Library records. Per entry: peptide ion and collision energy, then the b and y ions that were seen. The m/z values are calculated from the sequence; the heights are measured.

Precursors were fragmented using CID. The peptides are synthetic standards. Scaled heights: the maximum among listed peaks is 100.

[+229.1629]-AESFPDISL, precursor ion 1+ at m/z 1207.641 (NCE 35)
> moz = 430.250, i = 12, annotation = b2
> moz = 517.282, i = 18, annotation = b3
> moz = 544.298, i = 2, annotation = y5
> moz = 664.350, i = 45, annotation = b4
> moz = 691.366, i = 1, annotation = y6
> moz = 761.403, i = 2, annotation = b5
> moz = 778.398, i = 1, annotation = y7
> moz = 876.430, i = 100, annotation = b6
> moz = 989.514, i = 44, annotation = b7
> moz = 1076.546, i = 22, annotation = b8

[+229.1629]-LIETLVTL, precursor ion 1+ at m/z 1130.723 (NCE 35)
> moz = 343.254, i = 2, annotation = b1
> moz = 456.338, i = 6, annotation = b2
> moz = 585.381, i = 13, annotation = b3
> moz = 686.429, i = 21, annotation = b4
> moz = 799.513, i = 59, annotation = b5
> moz = 898.581, i = 100, annotation = b6
> moz = 999.629, i = 47, annotation = b7

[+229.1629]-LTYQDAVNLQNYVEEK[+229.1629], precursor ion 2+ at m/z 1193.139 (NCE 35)
> moz = 343.254, i = 2, annotation = b1
> moz = 376.276, i = 15, annotation = y1
> moz = 444.302, i = 7, annotation = b2
> moz = 505.318, i = 14, annotation = y2
> moz = 607.365, i = 7, annotation = b3
> moz = 634.361, i = 27, annotation = y3
> moz = 732.898, i = 2, annotation = y10^2
> moz = 733.429, i = 15, annotation = y4
> moz = 735.424, i = 16, annotation = b4
> moz = 850.451, i = 100, annotation = b5
> moz = 889.960, i = 1, annotation = y13^2
> moz = 896.493, i = 12, annotation = y5
> moz = 921.488, i = 28, annotation = b6
> moz = 1010.536, i = 25, annotation = y6
> moz = 1020.556, i = 51, annotation = b7
> moz = 1022.015, i = 18, annotation = y15^2
> moz = 1134.599, i = 23, annotation = b8
> moz = 1138.594, i = 22, annotation = y7
> moz = 1247.683, i = 23, annotation = b9
> moz = 1251.678, i = 21, annotation = y8
> moz = 1365.721, i = 46, annotation = y9
> moz = 1375.742, i = 15, annotation = b10
> moz = 1464.790, i = 15, annotation = y10
> moz = 1489.785, i = 4, annotation = b11
> moz = 1535.827, i = 51, annotation = y11
> moz = 1650.854, i = 16, annotation = y12
> moz = 1652.848, i = 12, annotation = b12
> moz = 1751.917, i = 11, annotation = b13
> moz = 1778.912, i = 2, annotation = y13
> moz = 1880.959, i = 6, annotation = b14
> moz = 1941.976, i = 3, annotation = y14

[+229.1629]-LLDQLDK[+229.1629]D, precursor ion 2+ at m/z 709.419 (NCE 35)
> moz = 343.254, i = 20, annotation = b1
> moz = 456.338, i = 15, annotation = b2
> moz = 491.303, i = 80, annotation = y2
> moz = 538.295, i = 5, annotation = y7^2
> moz = 571.365, i = 100, annotation = b3
> moz = 606.330, i = 10, annotation = y3
> moz = 699.424, i = 25, annotation = b4
> moz = 719.414, i = 5, annotation = y4
> moz = 812.508, i = 10, annotation = b5
> moz = 847.472, i = 50, annotation = y5
> moz = 927.535, i = 80, annotation = b6
> moz = 962.499, i = 25, annotation = y6
> moz = 1075.583, i = 20, annotation = y7

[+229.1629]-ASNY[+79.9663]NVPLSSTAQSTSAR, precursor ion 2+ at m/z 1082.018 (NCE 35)
> moz = 333.188, i = 1, annotation = y3
> moz = 388.239, i = 2, annotation = b2
> moz = 434.236, i = 2, annotation = y4
> moz = 502.282, i = 3, annotation = b3
> moz = 521.268, i = 6, annotation = y5
> moz = 649.326, i = 5, annotation = y6
> moz = 720.363, i = 6, annotation = y7
> moz = 745.312, i = 3, annotation = b4
> moz = 821.411, i = 6, annotation = y8
> moz = 831.380, i = 2, annotation = y15^2
> moz = 859.355, i = 15, annotation = b5
> moz = 908.443, i = 10, annotation = y9
> moz = 931.918, i = 5, annotation = y17^2
> moz = 958.423, i = 59, annotation = b6
> moz = 995.475, i = 19, annotation = y10
> moz = 1055.476, i = 18, annotation = b7
> moz = 1108.559, i = 3, annotation = y11
> moz = 1168.560, i = 8, annotation = b8
> moz = 1205.612, i = 100, annotation = y12
> moz = 1255.592, i = 1, annotation = b9
> moz = 1304.680, i = 8, annotation = y13
> moz = 1418.723, i = 5, annotation = y14
> moz = 1642.768, i = 4, annotation = b13
> moz = 1661.753, i = 2, annotation = y15
> moz = 1775.796, i = 2, annotation = y16
> moz = 1862.828, i = 4, annotation = y17
> moz = 1988.916, i = 2, annotation = b17

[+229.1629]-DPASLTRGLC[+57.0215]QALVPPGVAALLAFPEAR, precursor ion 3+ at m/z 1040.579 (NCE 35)
> moz = 345.197, i = 5, annotation = b1
> moz = 472.251, i = 2, annotation = y4
> moz = 619.320, i = 3, annotation = y5
> moz = 690.357, i = 3, annotation = y6
> moz = 704.901, i = 33, annotation = y14^2
> moz = 714.877, i = 2, annotation = b11^2
> moz = 750.396, i = 12, annotation = b12^2
> moz = 803.441, i = 4, annotation = y7
> moz = 806.938, i = 37, annotation = b13^2
> moz = 814.451, i = 1, annotation = b6
> moz = 856.472, i = 100, annotation = b14^2
> moz = 904.998, i = 3, annotation = b15^2
> moz = 916.525, i = 3, annotation = y8
> moz = 970.552, i = 1, annotation = b7
> moz = 982.035, i = 2, annotation = b17^2
> moz = 987.562, i = 5, annotation = y9
> moz = 990.540, i = 2, annotation = y19^2
> moz = 1058.599, i = 5, annotation = y10
> moz = 1157.668, i = 2, annotation = y11
> moz = 1159.149, i = 2, annotation = b21^2
> moz = 1204.168, i = 1, annotation = y23^2
> moz = 1214.689, i = 4, annotation = y12
> moz = 1215.691, i = 3, annotation = b22^2
> moz = 1251.209, i = 2, annotation = b23^2
> moz = 1304.226, i = 2, annotation = y25^2
> moz = 1311.742, i = 8, annotation = y13
> moz = 1324.743, i = 3, annotation = b24^2
> moz = 1339.744, i = 2, annotation = y26^2
> moz = 1388.271, i = 38, annotation = y27^2
> moz = 1408.795, i = 65, annotation = y14
> moz = 1437.791, i = 2, annotation = b26^2
> moz = 1473.310, i = 1, annotation = b27^2
> moz = 1507.863, i = 4, annotation = y15
> moz = 1612.868, i = 2, annotation = b13
> moz = 1620.947, i = 1, annotation = y16
> moz = 1711.936, i = 28, annotation = b14

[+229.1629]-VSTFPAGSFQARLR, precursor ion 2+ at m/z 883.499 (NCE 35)
> moz = 288.203, i = 6, annotation = y2
> moz = 329.239, i = 44, annotation = b1
> moz = 416.271, i = 25, annotation = b2
> moz = 517.318, i = 62, annotation = b3
> moz = 551.809, i = 12, annotation = y10^2
> moz = 625.344, i = 12, annotation = y11^2
> moz = 664.387, i = 100, annotation = b4
> moz = 675.867, i = 19, annotation = y12^2
> moz = 719.383, i = 25, annotation = y13^2
> moz = 739.901, i = 50, annotation = b12^2
> moz = 761.440, i = 12, annotation = b5
> moz = 790.468, i = 19, annotation = y6
> moz = 796.443, i = 69, annotation = b13^2
> moz = 832.477, i = 38, annotation = b6
> moz = 889.498, i = 6, annotation = b7
> moz = 934.522, i = 12, annotation = y8
> moz = 976.530, i = 25, annotation = b8
> moz = 1005.559, i = 6, annotation = y9
> moz = 1102.612, i = 81, annotation = y10
> moz = 1123.599, i = 12, annotation = b9
> moz = 1249.680, i = 19, annotation = y11
> moz = 1251.657, i = 19, annotation = b10
> moz = 1322.694, i = 6, annotation = b11
> moz = 1350.728, i = 12, annotation = y12
> moz = 1437.760, i = 25, annotation = y13
> moz = 1478.795, i = 12, annotation = b12
> moz = 1591.879, i = 38, annotation = b13

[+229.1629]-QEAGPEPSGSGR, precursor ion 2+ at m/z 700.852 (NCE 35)
> moz = 232.140, i = 1, annotation = y2
> moz = 358.229, i = 16, annotation = b1
> moz = 376.194, i = 3, annotation = y4
> moz = 393.691, i = 1, annotation = y8^2
> moz = 463.226, i = 1, annotation = y5
> moz = 487.271, i = 50, annotation = b2
> moz = 558.308, i = 34, annotation = b3
> moz = 560.279, i = 100, annotation = y6
> moz = 615.330, i = 20, annotation = b4
> moz = 689.321, i = 2, annotation = y7
> moz = 712.383, i = 3, annotation = b5
> moz = 786.374, i = 11, annotation = y8
> moz = 841.425, i = 95, annotation = b6
> moz = 843.396, i = 33, annotation = y9
> moz = 914.433, i = 45, annotation = y10
> moz = 938.478, i = 2, annotation = b7
> moz = 1025.510, i = 11, annotation = b8
> moz = 1043.475, i = 26, annotation = y11
> moz = 1169.564, i = 2, annotation = b10
> moz = 1226.585, i = 6, annotation = b11

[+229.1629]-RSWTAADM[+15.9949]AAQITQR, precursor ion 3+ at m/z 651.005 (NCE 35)
> moz = 404.225, i = 6, annotation = y3
> moz = 416.237, i = 3, annotation = b5^2
> moz = 451.756, i = 6, annotation = b6^2
> moz = 473.303, i = 3, annotation = b2
> moz = 509.269, i = 100, annotation = b7^2
> moz = 517.309, i = 6, annotation = y4
> moz = 582.787, i = 12, annotation = b8^2
> moz = 618.306, i = 9, annotation = b9^2
> moz = 716.405, i = 12, annotation = y6
> moz = 717.854, i = 9, annotation = b11^2
> moz = 774.396, i = 6, annotation = b12^2
> moz = 787.442, i = 9, annotation = y7
> moz = 934.477, i = 18, annotation = y8

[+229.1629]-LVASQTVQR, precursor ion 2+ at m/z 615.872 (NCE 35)
> moz = 175.119, i = 5, annotation = y1
> moz = 252.150, i = 2, annotation = y4^2
> moz = 303.178, i = 6, annotation = y2
> moz = 316.180, i = 6, annotation = y5^2
> moz = 343.254, i = 78, annotation = b1
> moz = 359.696, i = 9, annotation = y6^2
> moz = 402.246, i = 6, annotation = y3
> moz = 442.323, i = 57, annotation = b2
> moz = 503.294, i = 10, annotation = y4
> moz = 513.360, i = 36, annotation = b3
> moz = 600.392, i = 18, annotation = b4
> moz = 631.352, i = 6, annotation = y5
> moz = 718.384, i = 31, annotation = y6
> moz = 728.450, i = 22, annotation = b5
> moz = 789.421, i = 74, annotation = y7
> moz = 829.498, i = 34, annotation = b6
> moz = 888.490, i = 100, annotation = y8
> moz = 928.567, i = 38, annotation = b7
> moz = 1056.625, i = 31, annotation = b8

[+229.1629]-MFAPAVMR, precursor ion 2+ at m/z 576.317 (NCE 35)
> moz = 175.119, i = 16, annotation = y1
> moz = 306.159, i = 3, annotation = y2
> moz = 361.211, i = 38, annotation = b1
> moz = 405.228, i = 2, annotation = y3
> moz = 476.265, i = 1, annotation = y4
> moz = 508.279, i = 58, annotation = b2
> moz = 579.316, i = 23, annotation = b3
> moz = 644.355, i = 38, annotation = y6
> moz = 676.369, i = 4, annotation = b4
> moz = 747.406, i = 63, annotation = b5
> moz = 791.423, i = 100, annotation = y7
> moz = 846.474, i = 93, annotation = b6
> moz = 977.515, i = 40, annotation = b7

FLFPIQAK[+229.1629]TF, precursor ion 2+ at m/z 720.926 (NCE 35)
> moz = 261.160, i = 9, annotation = b2
> moz = 408.228, i = 11, annotation = b3
> moz = 412.247, i = 4, annotation = y5^2
> moz = 468.789, i = 2, annotation = y6^2
> moz = 505.281, i = 2, annotation = b4
> moz = 517.316, i = 100, annotation = y7^2
> moz = 587.863, i = 18, annotation = b8^2
> moz = 590.850, i = 80, annotation = y8^2
> moz = 618.365, i = 5, annotation = b5
> moz = 624.392, i = 18, annotation = y3
> moz = 638.387, i = 76, annotation = b9^2
> moz = 647.392, i = 11, annotation = y9^2
> moz = 695.429, i = 16, annotation = y4
> moz = 746.424, i = 5, annotation = b6
> moz = 817.461, i = 6, annotation = b7
> moz = 823.488, i = 15, annotation = y5
> moz = 936.572, i = 4, annotation = y6
> moz = 1033.624, i = 59, annotation = y7
> moz = 1180.693, i = 6, annotation = y8

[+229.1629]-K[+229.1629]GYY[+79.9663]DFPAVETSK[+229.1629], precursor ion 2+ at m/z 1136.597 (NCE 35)
> moz = 376.276, i = 8, annotation = y1
> moz = 463.308, i = 7, annotation = y2
> moz = 564.355, i = 14, annotation = y3
> moz = 587.428, i = 24, annotation = b1
> moz = 644.450, i = 6, annotation = b2
> moz = 656.823, i = 2, annotation = b6^2
> moz = 693.398, i = 16, annotation = y4
> moz = 740.868, i = 2, annotation = b8^2
> moz = 792.466, i = 10, annotation = y5
> moz = 807.513, i = 5, annotation = b3
> moz = 814.876, i = 2, annotation = y11^2
> moz = 843.387, i = 1, annotation = y12^2
> moz = 854.923, i = 4, annotation = b10^2
> moz = 863.504, i = 4, annotation = y6
> moz = 948.963, i = 2, annotation = b12^2
> moz = 960.556, i = 38, annotation = y7
> moz = 1050.543, i = 9, annotation = b4
> moz = 1107.625, i = 100, annotation = y8
> moz = 1165.569, i = 90, annotation = b5
> moz = 1222.652, i = 4, annotation = y9
> moz = 1312.638, i = 20, annotation = b6
> moz = 1409.691, i = 1, annotation = b7
> moz = 1465.681, i = 3, annotation = y10
> moz = 1480.728, i = 5, annotation = b8
> moz = 1579.796, i = 12, annotation = b9
> moz = 1628.745, i = 6, annotation = y11
> moz = 1685.766, i = 19, annotation = y12
> moz = 1708.839, i = 11, annotation = b10
> moz = 1896.918, i = 1, annotation = b12